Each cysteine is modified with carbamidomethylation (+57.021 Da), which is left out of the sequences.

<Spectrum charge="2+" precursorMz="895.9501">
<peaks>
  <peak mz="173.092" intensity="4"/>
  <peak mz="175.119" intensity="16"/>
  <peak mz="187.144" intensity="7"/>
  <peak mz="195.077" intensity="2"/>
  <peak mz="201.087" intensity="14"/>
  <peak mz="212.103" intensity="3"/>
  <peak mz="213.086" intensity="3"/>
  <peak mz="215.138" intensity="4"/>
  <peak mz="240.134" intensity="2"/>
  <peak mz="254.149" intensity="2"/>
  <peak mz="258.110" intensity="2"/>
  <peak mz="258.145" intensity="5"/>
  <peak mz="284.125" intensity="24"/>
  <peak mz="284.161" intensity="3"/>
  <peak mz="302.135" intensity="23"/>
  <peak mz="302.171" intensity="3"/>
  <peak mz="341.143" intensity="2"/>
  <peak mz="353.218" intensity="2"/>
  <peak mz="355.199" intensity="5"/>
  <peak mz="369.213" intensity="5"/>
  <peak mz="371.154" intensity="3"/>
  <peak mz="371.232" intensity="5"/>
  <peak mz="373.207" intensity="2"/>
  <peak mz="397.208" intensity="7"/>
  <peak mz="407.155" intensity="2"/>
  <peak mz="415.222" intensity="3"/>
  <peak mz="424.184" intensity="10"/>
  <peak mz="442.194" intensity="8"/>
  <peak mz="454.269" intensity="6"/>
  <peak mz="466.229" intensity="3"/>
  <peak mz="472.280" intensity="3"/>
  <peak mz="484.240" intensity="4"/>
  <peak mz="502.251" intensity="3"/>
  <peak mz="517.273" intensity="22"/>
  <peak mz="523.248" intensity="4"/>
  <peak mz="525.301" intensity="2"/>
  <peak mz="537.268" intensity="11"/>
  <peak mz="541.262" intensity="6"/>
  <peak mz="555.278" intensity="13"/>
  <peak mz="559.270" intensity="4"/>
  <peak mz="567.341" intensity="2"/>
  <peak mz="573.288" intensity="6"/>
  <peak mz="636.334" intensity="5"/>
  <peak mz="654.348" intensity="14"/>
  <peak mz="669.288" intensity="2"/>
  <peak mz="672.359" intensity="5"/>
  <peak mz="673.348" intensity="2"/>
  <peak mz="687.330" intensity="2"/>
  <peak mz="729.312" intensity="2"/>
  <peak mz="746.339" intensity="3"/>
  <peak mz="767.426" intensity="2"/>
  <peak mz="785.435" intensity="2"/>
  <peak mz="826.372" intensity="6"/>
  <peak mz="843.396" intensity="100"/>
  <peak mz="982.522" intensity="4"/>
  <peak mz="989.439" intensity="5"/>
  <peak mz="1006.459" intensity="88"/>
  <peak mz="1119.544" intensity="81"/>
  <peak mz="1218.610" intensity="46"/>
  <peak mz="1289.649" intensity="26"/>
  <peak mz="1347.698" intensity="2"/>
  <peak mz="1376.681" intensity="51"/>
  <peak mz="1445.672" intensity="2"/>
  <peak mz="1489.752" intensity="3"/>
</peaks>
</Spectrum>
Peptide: AETISAVLYPNDNLDR [confident, 99%]
Formula: C77H123N21O28 | Monoisotopic mass: 1789.8846 Da | Error: +0.6 ppm | Share of listed intensity explained: 86% | Bond coverage: 11 of 15 | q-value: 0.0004 | Neutral mass: 1789.886 Da | Order not shown by the fragments: A1-E2, N11-D12, N13-D15
Annotated peaks:
m/z 173.092: a2
m/z 175.119: y1
m/z 187.144: int. TI-CO
m/z 201.087: b2
m/z 212.103: int. PN
m/z 215.138: int. TI
m/z 240.134: int. SAV-H2O
m/z 258.145: int. SAV
m/z 284.125: b3-H2O
m/z 284.161: int. TIS-H2O
m/z 302.135: b3
m/z 302.171: int. TIS
m/z 371.232: int. ISAV
m/z 373.207: int. TISA
m/z 397.208: b4-H2O
m/z 415.222: b4
m/z 484.240: b5-H2O
m/z 502.251: b5
m/z 517.273: y4
m/z 555.278: b6-H2O
m/z 573.288: b6
m/z 654.348: b7-H2O
m/z 669.288: int. PNDNLD
m/z 672.359: b7
m/z 729.312: y6-NH3
m/z 746.339: y6
m/z 767.426: b8-H2O
m/z 785.435: b8
m/z 826.372: y7-NH3
m/z 843.396: y7
m/z 989.439: y8-NH3
m/z 1006.459: y8
m/z 1119.544: y9
m/z 1218.610: y10
m/z 1289.649: y11
m/z 1376.681: y12
m/z 1489.752: y13

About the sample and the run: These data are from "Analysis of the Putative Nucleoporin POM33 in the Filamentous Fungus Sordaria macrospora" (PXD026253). Origin (species): Sordaria macrospora. Recorded for this sample: material: mycelium; medium: biomalt maize medium (BMM), liquid; time: 3 days growth; extract: anti-TagRFP-T pulldown, in-gel tryptic digest. The protein sample was treated with trypsin for digestion. The experiment used Q Exactive HF as its mass spectrometer. Fragment peaks have been charge-reduced to 1+ wherever their charge could be determined.